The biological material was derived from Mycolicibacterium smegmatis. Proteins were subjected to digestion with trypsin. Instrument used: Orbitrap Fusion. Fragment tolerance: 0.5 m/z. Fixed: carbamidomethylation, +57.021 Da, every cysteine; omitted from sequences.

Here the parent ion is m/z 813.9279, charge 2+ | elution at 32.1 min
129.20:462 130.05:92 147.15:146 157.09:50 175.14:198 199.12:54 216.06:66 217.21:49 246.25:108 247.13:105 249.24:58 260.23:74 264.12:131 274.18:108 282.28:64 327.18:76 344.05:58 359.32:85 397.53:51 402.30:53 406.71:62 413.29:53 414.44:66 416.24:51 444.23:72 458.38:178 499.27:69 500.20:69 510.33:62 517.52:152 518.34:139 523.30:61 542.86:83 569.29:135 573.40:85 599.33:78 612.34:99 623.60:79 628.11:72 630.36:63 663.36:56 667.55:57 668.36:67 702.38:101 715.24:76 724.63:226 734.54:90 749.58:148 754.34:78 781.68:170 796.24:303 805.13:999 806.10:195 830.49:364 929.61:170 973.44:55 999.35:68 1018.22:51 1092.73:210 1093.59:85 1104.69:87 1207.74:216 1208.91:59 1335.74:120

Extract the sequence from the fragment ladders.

The precursor ion (m/z 813.9279, charge 2+) has a neutral mass of 1625.841 Da.

The y series is read from the C-terminus and starts from water plus a proton (19.018):
y1 175.14: +156.12 = R
y3 359.32: +184.18 = a gap that could be A + L/I, or P + S
y4 458.38: +99.06 = V
y5 573.40: +115.02 = D
y6 702.38: +128.98 = E
y7 830.49: +128.11 = K/Q
y8 929.61: +99.12 = V
y9 1092.73: +163.12 = Y
y10 1207.74: +115.01 = D
y11 1335.74: +128.00 = K/Q
Interval from the last y ion to the full peptide (MH+): 291.11 = a gap that could be C(+57.02) + M, or K/Q + Y

The steps fix <291.11>(K/Q)DYV(K/Q)EDV<184.18>R, where a mass stands for residues that they leave open.

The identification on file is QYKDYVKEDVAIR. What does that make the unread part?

QY accounts for the 291.11 gap (calc. 291.122).
AI accounts for the 184.18 gap (calc. 184.121).
Calculated mass 1625.841 Da; observed 1625.841 Da.

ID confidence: 99%
Fragment annotation: 805.13 [p-H2O 2+]; 830.49 [y(7)]; 1207.74 [y(10)]; 1092.73 [y(9)]; 175.14 [y(1)]; 458.38 [y(4)]; 929.61 [y(8)]; 264.12 [a(2)]; 1335.74 [y(11)]; 274.18 [b(2)-H2O]; 702.38 [y(6)]; 359.32 [y(3)]; 573.40 [y(5)]; 1093.59 [y(9) M+1]; 668.36 [y(11) 2+]; 1208.91 [y(10) M+1]; 402.30 [b(3)-H2O]; 157.09 [y(1)-H2O]